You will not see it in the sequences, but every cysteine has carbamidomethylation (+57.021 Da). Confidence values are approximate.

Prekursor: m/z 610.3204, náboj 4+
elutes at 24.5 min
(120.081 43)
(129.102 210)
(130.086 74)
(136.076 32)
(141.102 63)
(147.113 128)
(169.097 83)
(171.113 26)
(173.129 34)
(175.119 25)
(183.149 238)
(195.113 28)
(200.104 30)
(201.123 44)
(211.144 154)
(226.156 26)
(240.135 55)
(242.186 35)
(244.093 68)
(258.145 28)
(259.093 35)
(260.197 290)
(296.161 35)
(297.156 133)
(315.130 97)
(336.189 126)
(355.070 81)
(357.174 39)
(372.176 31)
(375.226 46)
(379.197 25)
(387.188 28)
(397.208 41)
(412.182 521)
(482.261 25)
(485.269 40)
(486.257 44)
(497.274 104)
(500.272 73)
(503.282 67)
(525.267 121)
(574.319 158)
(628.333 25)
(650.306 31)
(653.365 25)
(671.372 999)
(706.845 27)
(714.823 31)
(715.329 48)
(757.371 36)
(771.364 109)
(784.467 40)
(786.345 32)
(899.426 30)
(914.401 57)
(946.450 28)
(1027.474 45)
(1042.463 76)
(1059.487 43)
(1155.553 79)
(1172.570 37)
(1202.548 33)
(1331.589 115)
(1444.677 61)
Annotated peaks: 147.113 (y1 +K); 260.197 (y2 +I); 375.226 (y3 +D); 503.282 (y4 +Q); 574.319 (y5 +A); 671.372 (y6 +P); 336.189 (y6++); 211.144 (b2 +LP); 771.364 (b7); 899.426 (b8 +Q); 1155.553 (b10 +QQ); 706.845 (b12++ +KE); 129.102 (y1-H2O); 130.086 (y1-NH3); 242.186 (y2-H2O); 485.269 (y4-H2O); 486.257 (y4-NH3); 653.365 (y6-H2O); 183.149 (a2); 141.102 (int PA-CO); 169.097 (int PA); 195.113 (int PP); 200.104 (int AQ); 240.135 (int KE-H2O); 244.093 (int QD); 258.145 (int KE); 259.093 (int EE); 296.161 (int PPT); 297.156 (int PAQ); 315.130 (int AQD); 357.174 (int QDI); 372.176 (int EEL); 387.188 (int KEE); 397.208 (int PPTT); 412.182 (int PAQD); 500.272 (int KEEL); 525.267 (int PAQDI)
Candidates:
1) LPPTTTCQQQKEELLPAQDIK - 0.99
PTMs: only the fixed ones | Formula: C105H176N28O36S | Calculated mass: 2437.2523 Da | Organism: Homo sapiens

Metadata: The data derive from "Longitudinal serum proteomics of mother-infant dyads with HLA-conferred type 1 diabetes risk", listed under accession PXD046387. The analysed material came from Homo sapiens. Sample conditions: material: serum; clinical group: HLA-conferred type 1 diabetes risk; time: time of delivery. Digested with trypsin. Mass spectrometer Q Exactive HF, fragmentation HCD.